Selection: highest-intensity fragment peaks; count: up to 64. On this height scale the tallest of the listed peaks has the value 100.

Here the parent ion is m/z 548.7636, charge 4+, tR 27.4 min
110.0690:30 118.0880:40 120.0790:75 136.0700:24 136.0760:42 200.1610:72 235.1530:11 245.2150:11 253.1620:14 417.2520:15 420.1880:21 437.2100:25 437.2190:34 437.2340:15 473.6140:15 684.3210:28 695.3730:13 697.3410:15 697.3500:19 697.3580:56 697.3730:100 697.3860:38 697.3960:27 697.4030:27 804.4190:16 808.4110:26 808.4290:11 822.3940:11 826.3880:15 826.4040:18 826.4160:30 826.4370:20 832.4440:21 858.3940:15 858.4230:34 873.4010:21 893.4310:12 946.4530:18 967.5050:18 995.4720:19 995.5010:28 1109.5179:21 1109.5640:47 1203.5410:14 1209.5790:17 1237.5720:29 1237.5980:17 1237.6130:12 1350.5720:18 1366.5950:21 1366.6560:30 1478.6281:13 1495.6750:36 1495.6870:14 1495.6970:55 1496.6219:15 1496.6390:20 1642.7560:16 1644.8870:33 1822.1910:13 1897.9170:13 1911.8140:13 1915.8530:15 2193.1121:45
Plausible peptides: {"YLDRYFHNQEEFLRFD": "99%"}
Modified residues: none; Chemical formula: C102H138N26O29; Bond coverage: 9 of 15; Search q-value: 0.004; Species: Homo sapiens; Precursor neutral mass: 2191.025 Da; Order not shown by the fragments: Y1-L2, D3-F6, R14-D16
Fragment matches:
110.0690 30 imm H
118.0880 40 n/a
120.0790 75 imm F
136.0700 24 n/a
136.0760 42 imm Y
200.1610 72 n/a
235.1530 11 n/a
245.2150 11 n/a
253.1620 14 n/a
417.2520 15 n/a
420.1880 21 y3-NH3
437.2100 25 y3
437.2190 34 n/a
437.2340 15 n/a
473.6140 15 n/a
684.3210 28 n/a
695.3730 13 n/a
697.3410 15 n/a
697.3500 19 n/a
697.3580 56 n/a
697.3730 100 y5
697.3860 38 n/a
697.3960 27 n/a
697.4030 27 n/a
804.4190 16 n/a
808.4110 26 y6-H2O
808.4290 11 n/a
822.3940 11 n/a
826.3880 15 n/a
826.4040 18 y6
826.4160 30 n/a
826.4370 20 n/a
832.4440 21 n/a
858.3940 15 n/a
858.4230 34 b6
873.4010 21 n/a
893.4310 12 n/a
946.4530 18 n/a
967.5050 18 n/a
995.4720 19 b7
995.5010 28 n/a
1109.5179 21 b8
1109.5640 47 n/a
1203.5410 14 n/a
1209.5790 17 a9
1237.5720 29 b9
1237.5980 17 n/a
1237.6130 12 n/a
1350.5720 18 n/a
1366.5950 21 b10
1366.6560 30 n/a
1478.6281 13 b11-NH3
1495.6750 36 b11
1495.6870 14 n/a
1495.6970 55 n/a
1496.6219 15 n/a
1496.6390 20 n/a
1642.7560 16 b12
1644.8870 33 n/a
1822.1910 13 n/a
1897.9170 13 y14-H2O
1911.8140 13 n/a
1915.8530 15 y14
2193.1121 45 n/a

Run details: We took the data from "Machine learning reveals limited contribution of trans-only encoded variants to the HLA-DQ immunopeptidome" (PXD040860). The sample was obtained from Homo sapiens. Sample details: run type: fraction series; strain: IHW09023; material: HLA-homozygous B lymphoblastoid cells; medium: RPMI with 15% fetal bovine serum and sodium pyruvate; extract: HLA-DQ-bound peptides (SPVL3 antibody affinity eluate); fraction: RP-HPLC fraction 23. These peptides were analyzed without prior protease digestion. Acquired on TripleTOF 5600.